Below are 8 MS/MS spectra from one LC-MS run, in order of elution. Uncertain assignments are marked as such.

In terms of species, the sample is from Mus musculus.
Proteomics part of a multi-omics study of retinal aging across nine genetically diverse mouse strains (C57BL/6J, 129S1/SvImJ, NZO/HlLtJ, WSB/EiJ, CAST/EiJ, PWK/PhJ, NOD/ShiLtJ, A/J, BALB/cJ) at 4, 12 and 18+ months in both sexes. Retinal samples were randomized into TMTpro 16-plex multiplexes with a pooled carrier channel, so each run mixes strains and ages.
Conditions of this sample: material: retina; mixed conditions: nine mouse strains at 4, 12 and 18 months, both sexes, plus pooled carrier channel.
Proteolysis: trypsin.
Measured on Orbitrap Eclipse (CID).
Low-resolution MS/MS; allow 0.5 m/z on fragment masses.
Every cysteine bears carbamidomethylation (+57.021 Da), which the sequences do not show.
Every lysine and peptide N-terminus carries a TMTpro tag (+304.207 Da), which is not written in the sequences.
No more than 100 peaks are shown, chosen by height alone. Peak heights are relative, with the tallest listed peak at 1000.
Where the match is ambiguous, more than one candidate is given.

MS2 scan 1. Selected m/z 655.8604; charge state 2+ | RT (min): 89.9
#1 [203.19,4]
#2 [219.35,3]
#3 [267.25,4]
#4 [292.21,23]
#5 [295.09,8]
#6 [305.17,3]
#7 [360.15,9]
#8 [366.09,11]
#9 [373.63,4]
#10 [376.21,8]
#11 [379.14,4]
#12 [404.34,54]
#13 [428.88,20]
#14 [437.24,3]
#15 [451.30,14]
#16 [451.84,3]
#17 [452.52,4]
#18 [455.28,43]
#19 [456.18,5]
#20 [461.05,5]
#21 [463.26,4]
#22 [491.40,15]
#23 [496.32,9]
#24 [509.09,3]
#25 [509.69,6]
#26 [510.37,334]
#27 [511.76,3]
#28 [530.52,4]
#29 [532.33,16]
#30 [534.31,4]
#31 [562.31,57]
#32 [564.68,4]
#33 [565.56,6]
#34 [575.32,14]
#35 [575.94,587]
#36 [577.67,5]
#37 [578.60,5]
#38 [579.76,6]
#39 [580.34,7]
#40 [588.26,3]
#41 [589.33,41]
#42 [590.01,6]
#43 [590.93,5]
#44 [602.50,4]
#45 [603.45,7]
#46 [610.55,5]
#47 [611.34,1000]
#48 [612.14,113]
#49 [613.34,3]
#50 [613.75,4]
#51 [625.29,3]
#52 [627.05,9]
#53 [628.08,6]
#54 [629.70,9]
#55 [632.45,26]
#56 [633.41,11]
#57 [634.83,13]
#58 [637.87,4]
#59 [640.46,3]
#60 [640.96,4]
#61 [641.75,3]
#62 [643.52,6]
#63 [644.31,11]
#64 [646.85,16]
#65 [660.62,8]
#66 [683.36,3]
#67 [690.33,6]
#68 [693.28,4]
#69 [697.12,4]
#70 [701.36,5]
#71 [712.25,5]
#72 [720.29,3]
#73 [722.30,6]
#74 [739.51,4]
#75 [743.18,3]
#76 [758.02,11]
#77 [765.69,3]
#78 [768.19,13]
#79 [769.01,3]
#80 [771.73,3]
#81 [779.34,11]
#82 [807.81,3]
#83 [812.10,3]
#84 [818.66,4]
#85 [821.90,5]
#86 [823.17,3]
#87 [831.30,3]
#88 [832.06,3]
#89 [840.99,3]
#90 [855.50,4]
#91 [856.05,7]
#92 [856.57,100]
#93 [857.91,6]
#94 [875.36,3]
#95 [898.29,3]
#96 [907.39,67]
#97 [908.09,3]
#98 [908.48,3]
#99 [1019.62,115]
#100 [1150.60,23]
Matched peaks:
292.21	y3 +MAA
455.28	y4 +Y
907.39	y10
404.34	b1 +V
589.33	b4 +GAG
856.57	b7 +APV
1019.62	b8 +Y
1150.60	b9 +M
632.45	a5
456.18	y4 isotope
First choice: VGAGAPVYMAA (good, 90%)
Bond coverage: 5 of 10
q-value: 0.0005
Measured neutral mass: 1309.706 Da
Cleavage: one end was not made by the enzyme

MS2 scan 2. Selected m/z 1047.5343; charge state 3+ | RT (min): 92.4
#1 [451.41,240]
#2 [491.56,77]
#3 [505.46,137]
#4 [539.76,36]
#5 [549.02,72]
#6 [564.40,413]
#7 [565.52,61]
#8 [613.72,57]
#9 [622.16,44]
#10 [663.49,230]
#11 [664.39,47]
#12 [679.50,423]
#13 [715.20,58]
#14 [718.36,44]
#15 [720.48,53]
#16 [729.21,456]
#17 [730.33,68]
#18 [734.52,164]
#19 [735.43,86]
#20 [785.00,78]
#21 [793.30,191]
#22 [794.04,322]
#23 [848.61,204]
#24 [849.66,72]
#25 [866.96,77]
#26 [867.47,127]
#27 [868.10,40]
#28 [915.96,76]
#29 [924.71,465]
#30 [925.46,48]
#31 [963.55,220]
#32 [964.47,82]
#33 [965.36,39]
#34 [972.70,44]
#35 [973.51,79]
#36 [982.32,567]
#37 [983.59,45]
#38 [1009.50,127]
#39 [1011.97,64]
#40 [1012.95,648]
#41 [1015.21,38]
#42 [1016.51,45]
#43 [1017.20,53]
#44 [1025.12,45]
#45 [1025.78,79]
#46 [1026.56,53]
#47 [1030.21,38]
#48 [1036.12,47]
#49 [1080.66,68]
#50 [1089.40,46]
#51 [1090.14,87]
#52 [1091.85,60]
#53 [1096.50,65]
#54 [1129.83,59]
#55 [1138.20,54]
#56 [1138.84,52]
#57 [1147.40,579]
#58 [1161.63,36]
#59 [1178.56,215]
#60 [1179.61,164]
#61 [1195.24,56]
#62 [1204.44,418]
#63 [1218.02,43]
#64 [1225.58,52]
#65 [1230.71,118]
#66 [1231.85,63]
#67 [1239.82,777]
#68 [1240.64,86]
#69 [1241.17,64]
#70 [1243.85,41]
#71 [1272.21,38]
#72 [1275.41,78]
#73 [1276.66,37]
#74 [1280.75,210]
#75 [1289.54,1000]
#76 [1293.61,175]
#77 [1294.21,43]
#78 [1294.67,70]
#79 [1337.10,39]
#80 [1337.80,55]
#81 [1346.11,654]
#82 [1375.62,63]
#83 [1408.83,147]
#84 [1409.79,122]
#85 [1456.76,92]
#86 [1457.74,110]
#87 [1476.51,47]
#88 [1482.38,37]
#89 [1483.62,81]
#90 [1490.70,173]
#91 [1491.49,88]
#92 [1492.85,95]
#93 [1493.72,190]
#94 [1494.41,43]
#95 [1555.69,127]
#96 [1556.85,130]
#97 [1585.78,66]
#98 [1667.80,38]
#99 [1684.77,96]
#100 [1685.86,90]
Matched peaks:
451.41	y1 +K
564.40	y2 +L
663.49	y3 +V
734.52	y4 +A
848.61	y5 +N
963.55	y6 +D
1178.56	y8 +SQ
1293.61	y9 +D
1408.83	y10 +D
1555.69	y11 +F
1684.77	y12 +E
718.36	b4
1009.50	b7 +N(-17.03)GH
1096.50	b8 +S
679.50	b10^2 +FN
1456.76	b11 +V
729.21	b11^2
1585.78	b12 +E
793.30	b12^2
866.96	b13^2 +F
924.71	b14^2 +D
982.32	b15^2 +D
1147.40	b18^2 +SQD
1204.44	b19^2 +N
1239.82	b20^2 +A
1289.54	b21^2 +V
1346.11	b22^2 +L
1161.63	y8-NH3
1225.58	b9-H2O
1230.71	b20-H2O^2
505.46	b2 or b7^2
565.52	y2 isotope
664.39	y3 isotope
735.43	y4 isotope
849.66	y5 isotope
964.47	y6 isotope
1179.61	y8 isotope
1409.79	y10 isotope
1556.85	y11 isotope
1685.86	y12 isotope
First choice: SIVNN(-17.03)GHSFNVEFDDSQDNAVLK (tentative, 55%); SIVN(-17.03)NGHSFNVEFDDSQDNAVLK (speculative, 10%)
Measured neutral mass: 3139.581 Da

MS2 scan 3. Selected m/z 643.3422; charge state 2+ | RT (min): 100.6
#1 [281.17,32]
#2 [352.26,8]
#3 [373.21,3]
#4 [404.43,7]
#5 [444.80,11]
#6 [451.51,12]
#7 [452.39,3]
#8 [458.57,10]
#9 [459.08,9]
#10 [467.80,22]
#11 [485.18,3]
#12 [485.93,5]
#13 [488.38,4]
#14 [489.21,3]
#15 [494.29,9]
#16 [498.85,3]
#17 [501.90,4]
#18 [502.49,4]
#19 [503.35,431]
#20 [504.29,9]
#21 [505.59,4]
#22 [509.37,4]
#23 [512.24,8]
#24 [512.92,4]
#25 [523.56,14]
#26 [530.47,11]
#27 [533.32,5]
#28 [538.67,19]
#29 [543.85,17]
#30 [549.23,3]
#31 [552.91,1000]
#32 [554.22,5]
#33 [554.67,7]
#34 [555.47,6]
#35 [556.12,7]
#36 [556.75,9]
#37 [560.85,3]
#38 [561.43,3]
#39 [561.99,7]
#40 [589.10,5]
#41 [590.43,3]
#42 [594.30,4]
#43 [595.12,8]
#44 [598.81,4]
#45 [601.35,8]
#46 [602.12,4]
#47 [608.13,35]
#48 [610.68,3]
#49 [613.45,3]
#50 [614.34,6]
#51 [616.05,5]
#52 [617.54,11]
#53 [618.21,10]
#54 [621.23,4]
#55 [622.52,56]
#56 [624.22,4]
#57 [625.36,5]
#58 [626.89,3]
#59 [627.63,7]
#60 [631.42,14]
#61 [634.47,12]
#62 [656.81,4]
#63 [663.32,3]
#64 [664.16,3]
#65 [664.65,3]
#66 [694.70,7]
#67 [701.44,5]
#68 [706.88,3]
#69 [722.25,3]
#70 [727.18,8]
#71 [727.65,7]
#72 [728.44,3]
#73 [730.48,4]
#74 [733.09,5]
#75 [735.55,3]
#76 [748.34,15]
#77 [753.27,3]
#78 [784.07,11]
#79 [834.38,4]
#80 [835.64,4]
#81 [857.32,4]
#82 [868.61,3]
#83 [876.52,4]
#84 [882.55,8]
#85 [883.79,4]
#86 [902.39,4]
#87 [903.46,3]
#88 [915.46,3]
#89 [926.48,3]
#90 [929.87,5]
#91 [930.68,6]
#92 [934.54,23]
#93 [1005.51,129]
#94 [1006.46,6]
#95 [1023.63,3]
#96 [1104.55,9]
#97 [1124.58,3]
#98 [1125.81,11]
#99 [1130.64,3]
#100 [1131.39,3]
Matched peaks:
281.17	y2 +VY
934.54	b6
1005.51	b7 +A
1006.46	b7 isotope
First choice: VEGGTWAVY (good, 85%)
Bond coverage: 2 of 8
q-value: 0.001
Protein match: Gamma-crystallin S (Crygs, O35486)
Measured neutral mass: 1284.670 Da
Cleavage: one end was not made by the enzyme

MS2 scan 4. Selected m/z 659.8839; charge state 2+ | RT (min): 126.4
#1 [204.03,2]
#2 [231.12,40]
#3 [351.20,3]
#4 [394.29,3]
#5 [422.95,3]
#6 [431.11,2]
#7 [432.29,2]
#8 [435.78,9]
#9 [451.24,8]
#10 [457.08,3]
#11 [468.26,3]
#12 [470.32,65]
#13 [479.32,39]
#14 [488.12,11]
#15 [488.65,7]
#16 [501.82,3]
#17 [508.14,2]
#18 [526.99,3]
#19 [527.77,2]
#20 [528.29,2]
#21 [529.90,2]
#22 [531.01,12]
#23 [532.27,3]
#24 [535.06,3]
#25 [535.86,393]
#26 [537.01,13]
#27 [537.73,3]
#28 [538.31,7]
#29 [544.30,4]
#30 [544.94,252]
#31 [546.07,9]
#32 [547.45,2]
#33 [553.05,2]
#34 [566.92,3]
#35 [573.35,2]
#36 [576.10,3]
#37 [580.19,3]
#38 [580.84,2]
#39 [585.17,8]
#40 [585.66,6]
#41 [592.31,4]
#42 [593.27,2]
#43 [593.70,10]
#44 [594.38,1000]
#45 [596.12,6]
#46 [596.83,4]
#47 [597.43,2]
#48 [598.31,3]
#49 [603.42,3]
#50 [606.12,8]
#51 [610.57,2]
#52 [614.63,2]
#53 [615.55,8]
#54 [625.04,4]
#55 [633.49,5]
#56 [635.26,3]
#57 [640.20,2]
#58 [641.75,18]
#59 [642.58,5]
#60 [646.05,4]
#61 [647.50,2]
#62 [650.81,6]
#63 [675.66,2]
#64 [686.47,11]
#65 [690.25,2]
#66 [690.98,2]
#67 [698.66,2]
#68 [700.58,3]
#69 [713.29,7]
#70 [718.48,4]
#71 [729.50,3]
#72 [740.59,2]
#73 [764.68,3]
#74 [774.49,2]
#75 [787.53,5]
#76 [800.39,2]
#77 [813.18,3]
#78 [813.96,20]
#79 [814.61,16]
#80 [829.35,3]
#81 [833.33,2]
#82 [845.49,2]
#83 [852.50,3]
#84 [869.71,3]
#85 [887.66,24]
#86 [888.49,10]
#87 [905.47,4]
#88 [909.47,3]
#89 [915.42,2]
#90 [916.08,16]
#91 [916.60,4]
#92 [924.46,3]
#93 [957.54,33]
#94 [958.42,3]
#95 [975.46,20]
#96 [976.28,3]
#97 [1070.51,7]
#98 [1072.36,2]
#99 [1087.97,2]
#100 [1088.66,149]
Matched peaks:
231.12	y2 +VL
1088.66	b7
544.94	b7^2
957.54	b6-H2O
958.42	b6-H2O isotope
First choice: YFATTSIVL (good, 90%)
Bond coverage: 1 of 8
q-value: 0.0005
Measured neutral mass: 1317.753 Da
Cleavage: one end was not made by the enzyme

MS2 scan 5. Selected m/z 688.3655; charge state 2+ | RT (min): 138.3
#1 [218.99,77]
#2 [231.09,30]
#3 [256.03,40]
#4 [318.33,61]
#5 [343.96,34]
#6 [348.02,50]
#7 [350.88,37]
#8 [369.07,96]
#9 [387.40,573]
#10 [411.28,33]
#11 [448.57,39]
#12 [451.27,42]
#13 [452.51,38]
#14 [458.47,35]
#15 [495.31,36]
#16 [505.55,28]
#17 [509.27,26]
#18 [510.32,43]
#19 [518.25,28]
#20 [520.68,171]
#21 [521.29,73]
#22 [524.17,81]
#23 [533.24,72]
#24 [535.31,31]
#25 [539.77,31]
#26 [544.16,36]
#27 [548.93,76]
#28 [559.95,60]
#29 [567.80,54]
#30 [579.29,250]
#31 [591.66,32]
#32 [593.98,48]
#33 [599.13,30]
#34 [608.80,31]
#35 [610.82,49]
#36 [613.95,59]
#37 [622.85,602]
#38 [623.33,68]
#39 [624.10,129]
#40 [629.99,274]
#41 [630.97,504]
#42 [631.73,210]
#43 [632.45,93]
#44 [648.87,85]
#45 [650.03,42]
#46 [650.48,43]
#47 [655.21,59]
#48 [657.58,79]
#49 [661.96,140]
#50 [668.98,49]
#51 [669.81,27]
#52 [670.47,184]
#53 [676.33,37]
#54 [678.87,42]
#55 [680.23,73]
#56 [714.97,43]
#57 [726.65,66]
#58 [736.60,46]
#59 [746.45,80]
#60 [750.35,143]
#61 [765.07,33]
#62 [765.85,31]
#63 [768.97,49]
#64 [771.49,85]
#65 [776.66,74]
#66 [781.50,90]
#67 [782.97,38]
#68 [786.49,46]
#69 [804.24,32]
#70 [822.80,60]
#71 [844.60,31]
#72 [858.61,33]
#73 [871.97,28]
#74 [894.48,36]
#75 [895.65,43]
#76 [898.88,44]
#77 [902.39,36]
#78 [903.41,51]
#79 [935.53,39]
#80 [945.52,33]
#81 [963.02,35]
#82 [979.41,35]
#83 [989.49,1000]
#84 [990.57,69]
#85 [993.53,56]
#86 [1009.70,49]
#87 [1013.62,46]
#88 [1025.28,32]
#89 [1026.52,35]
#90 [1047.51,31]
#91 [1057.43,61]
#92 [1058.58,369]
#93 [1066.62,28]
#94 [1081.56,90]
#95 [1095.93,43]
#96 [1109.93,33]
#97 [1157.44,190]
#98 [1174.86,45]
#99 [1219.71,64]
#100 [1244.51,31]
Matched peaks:
218.99	y2 +SL
387.40	y4 +PA
629.99	y7 +GDA
746.45	b3 +FFF
989.49	b6 +GDA
1157.44	b8 +PA
1244.51	b9 +S
369.07	y4-H2O
990.57	b6 isotope
First choice: FFFGDAPASL (firm, 99%)
Bond coverage: 4 of 9
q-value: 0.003
Protein match: Metaxin-1 (Mtx1, P47802)
Measured neutral mass: 1374.716 Da
Cleavage: one end was not made by the enzyme

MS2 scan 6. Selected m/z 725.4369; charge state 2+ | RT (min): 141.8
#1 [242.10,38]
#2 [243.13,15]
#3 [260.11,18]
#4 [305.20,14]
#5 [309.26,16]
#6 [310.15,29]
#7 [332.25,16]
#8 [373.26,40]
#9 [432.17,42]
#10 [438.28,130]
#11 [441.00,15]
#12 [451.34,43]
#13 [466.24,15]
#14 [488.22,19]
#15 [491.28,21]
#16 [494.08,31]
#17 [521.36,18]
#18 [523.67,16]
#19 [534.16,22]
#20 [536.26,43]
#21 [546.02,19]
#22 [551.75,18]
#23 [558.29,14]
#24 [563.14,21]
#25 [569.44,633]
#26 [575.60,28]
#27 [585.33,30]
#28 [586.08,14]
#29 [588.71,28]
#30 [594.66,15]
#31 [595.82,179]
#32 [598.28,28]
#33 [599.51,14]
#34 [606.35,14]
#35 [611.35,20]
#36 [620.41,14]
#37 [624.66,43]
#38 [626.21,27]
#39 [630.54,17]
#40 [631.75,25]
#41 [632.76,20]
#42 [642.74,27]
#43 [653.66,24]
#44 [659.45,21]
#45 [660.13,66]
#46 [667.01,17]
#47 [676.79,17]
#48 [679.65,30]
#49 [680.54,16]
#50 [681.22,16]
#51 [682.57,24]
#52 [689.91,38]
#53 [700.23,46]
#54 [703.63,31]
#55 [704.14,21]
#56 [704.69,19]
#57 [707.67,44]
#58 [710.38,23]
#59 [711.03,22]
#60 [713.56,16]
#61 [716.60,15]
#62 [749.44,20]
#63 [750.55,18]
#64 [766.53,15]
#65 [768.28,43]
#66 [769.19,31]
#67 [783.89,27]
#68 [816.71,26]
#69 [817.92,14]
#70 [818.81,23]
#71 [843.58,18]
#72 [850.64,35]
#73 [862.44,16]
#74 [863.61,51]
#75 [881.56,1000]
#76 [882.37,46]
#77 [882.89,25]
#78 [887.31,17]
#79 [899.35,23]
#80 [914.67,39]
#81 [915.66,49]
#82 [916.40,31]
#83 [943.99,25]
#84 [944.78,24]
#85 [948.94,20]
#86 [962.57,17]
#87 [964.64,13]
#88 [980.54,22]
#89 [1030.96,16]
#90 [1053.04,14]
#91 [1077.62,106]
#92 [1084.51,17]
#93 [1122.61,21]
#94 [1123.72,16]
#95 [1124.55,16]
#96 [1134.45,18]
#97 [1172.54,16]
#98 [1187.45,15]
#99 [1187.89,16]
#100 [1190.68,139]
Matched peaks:
373.26	y3 +IQI
569.44	y5 +PV
682.57	y6 +I
916.40	y8 +FS
534.16	b3 +TGA
768.28	b5 +FS
881.56	b6 +I
1077.62	b8 +PV
1190.68	b9 +I
242.10	y2-H2O
863.61	b6-H2O
882.37	b6 isotope
First choice: TGAFSIPVIQI (firm, 99%)
Bond coverage: 5 of 10
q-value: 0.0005
Protein match: ATP-dependent RNA helicase DDX1 (Ddx1, Q91VR5)
Measured neutral mass: 1448.859 Da
Cleavage: one end was not made by the enzyme

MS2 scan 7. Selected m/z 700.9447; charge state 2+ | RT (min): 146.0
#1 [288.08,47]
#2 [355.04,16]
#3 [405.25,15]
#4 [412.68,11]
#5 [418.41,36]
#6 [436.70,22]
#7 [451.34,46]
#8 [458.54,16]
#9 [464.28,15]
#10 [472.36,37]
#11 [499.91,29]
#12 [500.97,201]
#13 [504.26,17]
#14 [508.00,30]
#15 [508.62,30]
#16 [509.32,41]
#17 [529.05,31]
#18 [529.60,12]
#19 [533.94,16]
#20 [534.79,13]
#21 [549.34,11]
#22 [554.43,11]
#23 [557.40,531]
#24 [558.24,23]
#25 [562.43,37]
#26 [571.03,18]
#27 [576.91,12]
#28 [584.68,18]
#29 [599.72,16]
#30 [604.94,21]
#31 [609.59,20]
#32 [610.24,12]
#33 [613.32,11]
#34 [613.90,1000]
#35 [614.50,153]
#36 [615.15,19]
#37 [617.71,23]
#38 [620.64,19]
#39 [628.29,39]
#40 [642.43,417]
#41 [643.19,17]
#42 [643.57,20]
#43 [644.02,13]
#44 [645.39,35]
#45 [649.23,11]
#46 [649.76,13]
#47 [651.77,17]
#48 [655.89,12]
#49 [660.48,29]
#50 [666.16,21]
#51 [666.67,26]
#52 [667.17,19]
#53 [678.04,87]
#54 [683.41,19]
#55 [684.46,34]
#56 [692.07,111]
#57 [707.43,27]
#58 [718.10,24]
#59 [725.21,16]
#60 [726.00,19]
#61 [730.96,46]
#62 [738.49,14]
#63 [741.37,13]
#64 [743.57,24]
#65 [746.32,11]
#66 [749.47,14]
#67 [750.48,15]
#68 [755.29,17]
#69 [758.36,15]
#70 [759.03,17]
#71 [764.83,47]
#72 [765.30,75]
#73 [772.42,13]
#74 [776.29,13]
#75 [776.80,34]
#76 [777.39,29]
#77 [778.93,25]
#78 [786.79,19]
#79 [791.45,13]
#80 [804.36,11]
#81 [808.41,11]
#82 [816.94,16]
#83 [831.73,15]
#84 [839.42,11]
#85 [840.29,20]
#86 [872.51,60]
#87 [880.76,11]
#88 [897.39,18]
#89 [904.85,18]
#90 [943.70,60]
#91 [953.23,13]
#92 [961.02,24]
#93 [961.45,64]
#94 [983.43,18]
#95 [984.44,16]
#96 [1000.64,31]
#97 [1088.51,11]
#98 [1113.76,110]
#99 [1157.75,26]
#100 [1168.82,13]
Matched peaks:
288.08	y3 +IGV
642.43	y7
418.41	b1 +L
645.39	b3 +IN
872.51	b6 +GGI
943.70	b7 +A
1000.64	b8 +G
1113.76	b9 +L
628.29	b3-NH3
684.46	b4-H2O
692.07	p-H2O^2
First choice: LINGGIAGLIGV (firm, 99%)
Bond coverage: 7 of 11
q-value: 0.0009
Protein match: Mitochondrial glutamate carrier 1 (Slc25a22, Q9D6M3)
Measured neutral mass: 1399.875 Da
Cleavage: one end was not made by the enzyme

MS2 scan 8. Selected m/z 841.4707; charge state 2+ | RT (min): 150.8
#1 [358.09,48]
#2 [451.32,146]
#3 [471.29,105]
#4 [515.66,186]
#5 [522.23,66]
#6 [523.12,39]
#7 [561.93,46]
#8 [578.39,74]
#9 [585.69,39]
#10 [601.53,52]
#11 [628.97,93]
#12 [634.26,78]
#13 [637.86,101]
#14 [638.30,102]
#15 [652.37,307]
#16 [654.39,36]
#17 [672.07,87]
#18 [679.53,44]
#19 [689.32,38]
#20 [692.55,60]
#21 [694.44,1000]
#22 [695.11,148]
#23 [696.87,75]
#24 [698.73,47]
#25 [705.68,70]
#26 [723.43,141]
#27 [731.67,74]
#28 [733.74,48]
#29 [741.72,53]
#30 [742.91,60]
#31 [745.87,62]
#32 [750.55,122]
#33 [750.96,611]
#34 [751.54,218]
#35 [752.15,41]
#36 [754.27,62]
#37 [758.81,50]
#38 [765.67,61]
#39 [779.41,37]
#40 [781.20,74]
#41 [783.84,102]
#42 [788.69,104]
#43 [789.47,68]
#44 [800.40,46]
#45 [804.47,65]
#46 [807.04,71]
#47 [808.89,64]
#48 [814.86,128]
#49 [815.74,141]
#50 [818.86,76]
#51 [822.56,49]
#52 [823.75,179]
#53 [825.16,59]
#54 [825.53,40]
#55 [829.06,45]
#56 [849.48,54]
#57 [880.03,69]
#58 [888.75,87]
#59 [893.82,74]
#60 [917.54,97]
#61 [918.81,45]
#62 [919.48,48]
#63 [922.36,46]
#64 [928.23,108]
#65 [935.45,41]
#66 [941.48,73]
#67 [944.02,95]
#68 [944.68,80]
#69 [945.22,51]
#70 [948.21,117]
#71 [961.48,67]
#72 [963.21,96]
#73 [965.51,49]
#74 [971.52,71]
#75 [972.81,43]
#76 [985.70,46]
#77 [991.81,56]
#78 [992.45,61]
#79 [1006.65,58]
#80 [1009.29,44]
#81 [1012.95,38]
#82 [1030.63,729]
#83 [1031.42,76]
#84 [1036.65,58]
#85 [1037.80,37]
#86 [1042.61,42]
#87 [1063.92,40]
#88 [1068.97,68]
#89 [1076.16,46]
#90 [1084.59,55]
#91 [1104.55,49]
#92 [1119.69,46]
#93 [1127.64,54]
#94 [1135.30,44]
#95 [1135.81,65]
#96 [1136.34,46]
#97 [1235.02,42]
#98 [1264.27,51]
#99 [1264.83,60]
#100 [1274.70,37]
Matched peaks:
652.37	y5
1104.55	y10
578.39	b2 +LC
917.54	b6
1030.63	b7 +L
1127.64	b8 +P
1274.70	b9 +F
First choice: LCPGGQLPFLLY (good, 85%)
Bond coverage: 5 of 11
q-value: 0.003
Protein match: Chloride intracellular channel protein 1 (Clic1, Q9Z1Q5)
Measured neutral mass: 1680.927 Da
Cleavage: one end was not made by the enzyme